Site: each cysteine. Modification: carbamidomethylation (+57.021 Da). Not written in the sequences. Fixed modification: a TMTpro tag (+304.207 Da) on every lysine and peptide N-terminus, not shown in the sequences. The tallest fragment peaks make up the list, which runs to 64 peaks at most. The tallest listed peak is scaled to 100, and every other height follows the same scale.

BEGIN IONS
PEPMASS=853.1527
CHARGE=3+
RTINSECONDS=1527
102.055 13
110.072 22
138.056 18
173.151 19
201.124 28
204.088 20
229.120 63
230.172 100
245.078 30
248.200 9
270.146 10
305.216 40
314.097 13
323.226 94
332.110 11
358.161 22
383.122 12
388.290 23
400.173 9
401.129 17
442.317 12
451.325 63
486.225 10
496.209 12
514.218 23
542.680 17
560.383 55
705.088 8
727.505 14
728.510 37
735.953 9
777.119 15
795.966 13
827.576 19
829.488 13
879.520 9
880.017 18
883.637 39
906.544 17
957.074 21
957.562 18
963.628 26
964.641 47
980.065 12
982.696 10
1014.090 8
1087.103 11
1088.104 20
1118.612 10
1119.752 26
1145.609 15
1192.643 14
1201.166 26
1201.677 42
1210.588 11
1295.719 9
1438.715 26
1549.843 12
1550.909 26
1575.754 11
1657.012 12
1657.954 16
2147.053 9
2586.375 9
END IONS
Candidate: IDESSLTGESDHVKK
Estimated confidence: 90%
Elemental formula: C92[13C]21H188N22[15N]6O37
Monoisotopic mass: 2556.4217 Da
Error: +5.7 ppm
Intensity explained: 23%
Backbone bonds with an ion: 4 of 14
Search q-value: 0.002
Residues whose order the peaks leave open: I1-D11
Labelled peaks: 102.055 imm. E, 110.072 imm. H, 305.216 tag ion, 442.317 y2^2+, 451.325 y1, 560.383 y4^2+, 795.966 y9-H2O^2+, 883.637 y2, 982.696 y3, 1119.752 y4, 1438.715 b11, 1575.754 b12

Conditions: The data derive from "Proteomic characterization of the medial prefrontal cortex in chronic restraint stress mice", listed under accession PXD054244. Organism of origin: Mus musculus. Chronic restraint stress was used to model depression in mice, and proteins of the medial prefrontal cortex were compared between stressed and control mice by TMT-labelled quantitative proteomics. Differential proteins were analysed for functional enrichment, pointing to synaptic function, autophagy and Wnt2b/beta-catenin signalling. Recorded for this sample: material: medial prefrontal cortex. Proteins were subjected to digestion with trypsin. Spectrometer: Orbitrap Fusion Lumos.